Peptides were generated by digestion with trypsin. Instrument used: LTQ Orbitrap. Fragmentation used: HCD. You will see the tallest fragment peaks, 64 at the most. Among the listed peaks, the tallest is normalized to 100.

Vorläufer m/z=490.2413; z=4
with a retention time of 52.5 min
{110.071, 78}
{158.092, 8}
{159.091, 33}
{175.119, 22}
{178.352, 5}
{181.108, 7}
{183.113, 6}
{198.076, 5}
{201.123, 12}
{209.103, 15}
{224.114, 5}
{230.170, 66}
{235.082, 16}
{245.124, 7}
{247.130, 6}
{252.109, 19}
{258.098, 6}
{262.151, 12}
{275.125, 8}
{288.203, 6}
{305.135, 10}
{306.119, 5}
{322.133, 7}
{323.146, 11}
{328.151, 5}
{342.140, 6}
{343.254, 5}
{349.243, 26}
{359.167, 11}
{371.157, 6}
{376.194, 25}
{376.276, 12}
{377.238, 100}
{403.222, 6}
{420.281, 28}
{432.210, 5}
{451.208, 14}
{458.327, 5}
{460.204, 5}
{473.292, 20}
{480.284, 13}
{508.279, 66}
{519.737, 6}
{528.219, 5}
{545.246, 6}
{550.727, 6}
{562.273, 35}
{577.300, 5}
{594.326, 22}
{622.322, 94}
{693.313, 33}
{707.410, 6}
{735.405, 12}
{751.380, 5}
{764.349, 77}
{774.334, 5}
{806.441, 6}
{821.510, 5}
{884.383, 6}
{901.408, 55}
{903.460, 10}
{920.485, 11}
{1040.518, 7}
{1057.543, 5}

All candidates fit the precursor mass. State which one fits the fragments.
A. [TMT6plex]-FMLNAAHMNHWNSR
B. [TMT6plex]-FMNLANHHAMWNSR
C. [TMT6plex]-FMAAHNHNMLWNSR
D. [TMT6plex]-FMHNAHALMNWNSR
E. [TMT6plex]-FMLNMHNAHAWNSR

B - [TMT6plex]-FMNLANHHAMWNSR. Count the b and y ions that match: 8 for A, 16 for B, 6 for C, 6 for D and 7 for E.

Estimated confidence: 99%
Fragment assignments: 110.071 immonium H, 158.092 y(1)-NH3, 159.091 immonium W, 175.119 y(1), 181.108 internal HA-CO, 209.103 internal HA, 224.114 internal NH-CO, 230.170 tag ion, 245.124 y(2)-NH3, 247.130 internal HH-CO, 252.109 internal NH, 262.151 y(2), 275.125 internal HH, 323.146 internal ANH, 349.243 a(1), 359.167 y(3)-NH3, 376.194 y(3), 377.238 b(1), 451.208 y(7) 2+, 460.204 internal ANHH, 480.284 a(2), 508.279 b(2), 519.737 y(8) 2+, 545.246 y(4)-NH3, 562.273 y(4), 594.326 a(3), 622.322 b(3), 693.313 y(5), 707.410 a(4), 735.405 b(4), 764.349 y(6), 806.441 b(5), 884.383 y(7)-NH3, 901.408 y(7), 903.460 b(6)-NH3, 920.485 b(6), 1040.518 b(7)-NH3, 1057.543 b(7)